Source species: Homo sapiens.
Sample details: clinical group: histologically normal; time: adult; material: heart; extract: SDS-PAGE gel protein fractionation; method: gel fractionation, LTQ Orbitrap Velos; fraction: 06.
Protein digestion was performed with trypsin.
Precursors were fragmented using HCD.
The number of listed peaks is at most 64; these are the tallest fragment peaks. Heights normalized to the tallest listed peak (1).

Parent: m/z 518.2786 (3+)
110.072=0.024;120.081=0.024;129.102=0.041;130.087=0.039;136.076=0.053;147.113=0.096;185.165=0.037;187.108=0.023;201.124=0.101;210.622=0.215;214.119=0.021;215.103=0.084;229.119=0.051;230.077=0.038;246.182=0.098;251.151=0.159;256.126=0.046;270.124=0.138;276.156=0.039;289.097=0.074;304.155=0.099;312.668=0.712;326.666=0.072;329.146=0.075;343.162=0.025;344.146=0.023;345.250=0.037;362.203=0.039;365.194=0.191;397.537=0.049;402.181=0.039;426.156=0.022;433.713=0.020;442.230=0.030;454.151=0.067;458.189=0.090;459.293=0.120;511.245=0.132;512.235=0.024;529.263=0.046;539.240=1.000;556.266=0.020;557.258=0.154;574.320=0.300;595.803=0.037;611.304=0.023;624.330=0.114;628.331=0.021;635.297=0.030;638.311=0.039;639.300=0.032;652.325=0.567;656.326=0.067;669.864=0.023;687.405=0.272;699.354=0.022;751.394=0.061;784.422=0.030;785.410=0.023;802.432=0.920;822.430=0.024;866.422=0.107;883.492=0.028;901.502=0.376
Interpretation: (carb)-LHNMIVDLDNVVK
Posterior probability: 99%
Mods: carbamylation on the N-terminus | Formula: C67H113N19O21S | Mass error: +3.9 ppm | Explained intensity: 68% | Backbone bonds with an ion: 9 of 12 | Protein: MICOS complex subunit MIC60 (IMMT, Q16891) | Residues: 331-343 | Observed mass: 1551.814 Da | Order not fixed by the main ion series: L1-M4
Ion assignments: 539.240 (b4+), 802.432 (y7+), 652.325 (b5+), 901.502 (y8+), 574.320 (y5+), 687.405 (y6+), 270.124 (b4++), 511.245 (a4+), 459.293 (y4+), 624.330 (a5+), 866.422 (b7+), 201.124 (internal DL-CO), 246.182 (y2+), 147.113 (y1+), 458.189 (internal DLDN), 215.103 (internal VD), 329.146 (internal DNV), 326.666 (b5++), 751.394 (b6+), 229.119 (internal DL), 129.102 (a1+), 130.087 (y1-NH3+), 230.077 (internal DN), 345.250 (y3+), 635.297 (b5-NH3+), 442.230 (internal LDNV), 784.422 (y7-H2O+), 883.492 (y8-H2O+), 343.162 (internal LDN), 110.072 (immonium H), 187.108 (internal VD-CO), 785.410 (y7-NH3+), 344.146 (internal DLD), 214.119 (internal NV), 433.713 (b7++)